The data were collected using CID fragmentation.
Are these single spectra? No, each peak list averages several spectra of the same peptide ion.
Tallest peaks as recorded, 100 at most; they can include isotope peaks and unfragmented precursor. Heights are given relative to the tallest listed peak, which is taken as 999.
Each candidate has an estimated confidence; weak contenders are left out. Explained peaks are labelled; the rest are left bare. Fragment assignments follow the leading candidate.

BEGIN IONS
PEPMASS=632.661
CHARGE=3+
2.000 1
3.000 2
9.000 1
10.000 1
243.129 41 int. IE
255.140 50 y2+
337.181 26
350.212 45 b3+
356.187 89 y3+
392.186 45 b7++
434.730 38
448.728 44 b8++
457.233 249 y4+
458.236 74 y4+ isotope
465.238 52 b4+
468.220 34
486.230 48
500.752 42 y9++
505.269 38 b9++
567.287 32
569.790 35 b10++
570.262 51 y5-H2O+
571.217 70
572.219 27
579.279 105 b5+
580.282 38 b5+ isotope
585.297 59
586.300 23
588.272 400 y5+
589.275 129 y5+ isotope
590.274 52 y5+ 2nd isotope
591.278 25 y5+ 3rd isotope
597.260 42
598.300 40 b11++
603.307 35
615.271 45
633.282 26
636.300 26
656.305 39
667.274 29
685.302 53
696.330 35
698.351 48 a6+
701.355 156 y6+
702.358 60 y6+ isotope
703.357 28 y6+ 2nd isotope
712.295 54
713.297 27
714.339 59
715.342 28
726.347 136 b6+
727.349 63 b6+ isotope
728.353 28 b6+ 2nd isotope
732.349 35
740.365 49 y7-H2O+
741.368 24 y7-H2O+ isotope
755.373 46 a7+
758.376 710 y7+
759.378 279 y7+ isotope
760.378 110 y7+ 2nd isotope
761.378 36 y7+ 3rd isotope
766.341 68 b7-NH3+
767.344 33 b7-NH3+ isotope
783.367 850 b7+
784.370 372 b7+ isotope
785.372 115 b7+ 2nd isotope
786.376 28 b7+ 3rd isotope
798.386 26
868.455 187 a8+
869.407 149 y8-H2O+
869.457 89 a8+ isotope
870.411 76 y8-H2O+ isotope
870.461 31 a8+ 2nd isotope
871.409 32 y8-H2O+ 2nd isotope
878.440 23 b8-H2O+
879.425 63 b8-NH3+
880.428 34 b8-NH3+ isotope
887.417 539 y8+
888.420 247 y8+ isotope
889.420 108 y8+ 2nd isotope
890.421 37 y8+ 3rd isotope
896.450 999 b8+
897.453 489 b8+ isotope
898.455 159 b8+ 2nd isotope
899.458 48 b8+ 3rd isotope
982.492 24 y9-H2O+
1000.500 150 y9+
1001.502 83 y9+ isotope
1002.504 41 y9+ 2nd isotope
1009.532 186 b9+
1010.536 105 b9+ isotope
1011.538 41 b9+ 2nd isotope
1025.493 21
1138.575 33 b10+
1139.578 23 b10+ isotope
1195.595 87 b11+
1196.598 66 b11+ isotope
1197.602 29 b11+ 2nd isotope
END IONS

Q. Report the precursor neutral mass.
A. 1894.961 Da. Working: subtract the proton mass 1.00728 from the m/z, then multiply by 3.

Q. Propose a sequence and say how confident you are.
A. VIHDNFGIIEGLMTTVH
P(correct): 0.99

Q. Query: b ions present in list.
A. b3, b4, b5, b6, b7, b8, b9, b10 and b11.

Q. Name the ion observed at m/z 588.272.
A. m/z: 588.272 | Ion: y5+ | Description: the last 5 residues (MTTVH), charge 1+

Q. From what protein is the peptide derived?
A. Glyceraldehyde-3-phosphate dehydrogenase 2, cytosolic (GAPC2, Q09054), residues 165 to 181.

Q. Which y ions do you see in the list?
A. y2, y3, y4, y5, y6, y7, y8 and y9.